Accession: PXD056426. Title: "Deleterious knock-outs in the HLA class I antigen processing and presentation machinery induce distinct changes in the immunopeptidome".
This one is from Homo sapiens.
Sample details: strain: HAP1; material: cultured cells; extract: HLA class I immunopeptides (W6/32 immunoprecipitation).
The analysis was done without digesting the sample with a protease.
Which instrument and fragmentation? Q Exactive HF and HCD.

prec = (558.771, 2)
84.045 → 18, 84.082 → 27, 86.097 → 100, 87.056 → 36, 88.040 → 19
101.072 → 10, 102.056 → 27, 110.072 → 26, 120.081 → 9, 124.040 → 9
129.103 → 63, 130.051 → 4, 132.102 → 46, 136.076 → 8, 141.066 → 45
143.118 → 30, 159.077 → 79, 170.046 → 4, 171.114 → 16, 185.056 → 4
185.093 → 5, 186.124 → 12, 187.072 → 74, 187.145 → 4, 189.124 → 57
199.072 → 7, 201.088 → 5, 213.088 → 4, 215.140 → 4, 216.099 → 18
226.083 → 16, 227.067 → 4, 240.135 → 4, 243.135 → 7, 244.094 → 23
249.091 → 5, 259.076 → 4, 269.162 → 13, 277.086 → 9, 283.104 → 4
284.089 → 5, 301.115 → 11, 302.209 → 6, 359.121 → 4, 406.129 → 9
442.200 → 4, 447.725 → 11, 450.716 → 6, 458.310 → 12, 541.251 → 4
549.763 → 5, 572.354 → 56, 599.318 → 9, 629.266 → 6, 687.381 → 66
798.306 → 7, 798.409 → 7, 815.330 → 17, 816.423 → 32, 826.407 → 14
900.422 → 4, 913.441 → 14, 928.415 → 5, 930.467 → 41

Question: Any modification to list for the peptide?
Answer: Nope.

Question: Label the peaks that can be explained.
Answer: y1 = 132.102, y2 = 189.124, y3 = 302.209, y4 = 458.310, y5 = 572.354, y6 = 687.381, y7 = 816.423, y8 = 930.467, b2 = 187.072, b3 = 301.115, b7 = 815.330, b8 = 928.415, y2-18 = 171.114, y7-18 = 798.409, y8-17 = 913.441, b3-18 = 283.104, b3-17 = 284.089, b7-17 = 798.306, a2 = 159.077, a8 = 900.422, prec-18(2+) = 549.763, int EN-28 = 216.099, int EN-18 = 226.083, int EN = 244.094, int NED = 359.121, imm. E-18 = 84.045, imm. L/I = 86.097, imm. N = 87.056, imm. D = 88.040, imm. E = 102.056

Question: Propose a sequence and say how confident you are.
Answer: GENEDNRIGL
Conf.: 99%

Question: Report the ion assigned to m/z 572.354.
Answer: Peak m/z 572.354 -> y5: the last 5 residues (NRIGL), charge 1+.

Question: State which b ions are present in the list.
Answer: b2, b3, b7 and b8.

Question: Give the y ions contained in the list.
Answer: y1, y2, y3, y4, y5, y6, y7 and y8.

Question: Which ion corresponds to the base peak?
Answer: Ion imm. L/I is the peak at m/z 86.097: the immonium ion of leucine or isoleucine.